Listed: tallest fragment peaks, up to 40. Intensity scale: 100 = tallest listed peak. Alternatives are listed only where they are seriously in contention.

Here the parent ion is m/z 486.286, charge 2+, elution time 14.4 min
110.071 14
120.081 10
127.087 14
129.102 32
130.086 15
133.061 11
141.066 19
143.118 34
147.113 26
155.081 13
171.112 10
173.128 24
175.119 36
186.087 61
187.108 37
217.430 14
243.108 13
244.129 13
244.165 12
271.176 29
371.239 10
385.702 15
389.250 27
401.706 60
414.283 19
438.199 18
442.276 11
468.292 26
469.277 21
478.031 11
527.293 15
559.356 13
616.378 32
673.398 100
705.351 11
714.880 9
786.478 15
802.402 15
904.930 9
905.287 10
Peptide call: GGALGGGIK(gg)K
Est. probability: 99%
Mods: a diglycine remnant of ubiquitin on K9
Formula: C41H74N14O13
Bond coverage: 6 of 9
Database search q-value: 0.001
Protein: Uncharacterized conserved protein (A0A0F7SJQ7)
Protein positions: 50-59
Organism: Phaffia rhodozyma
Observed mass: 970.557 Da
Order taken from the database: G1-A3, G7-I8
Assignments: 147.11: y1, 389.25: y2, 559.36: y4, 616.38: y5, 673.40: y6, 786.48: y7, 186.09: b3, 129.10: y1-H2O, 130.09: y1-NH3, 371.24: y2-H2O

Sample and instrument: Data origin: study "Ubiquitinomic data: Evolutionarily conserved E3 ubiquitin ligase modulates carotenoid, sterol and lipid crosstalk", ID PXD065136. Sample: Phaffia rhodozyma. The sample: strain: CBS 6938; genotype: wild type; material: cells; time: 12 h culture; extract: K-ε-GG ubiquitin remnant peptide enrichment. The protease used was trypsin. Acquisition: HCD on Q Exactive HF-X.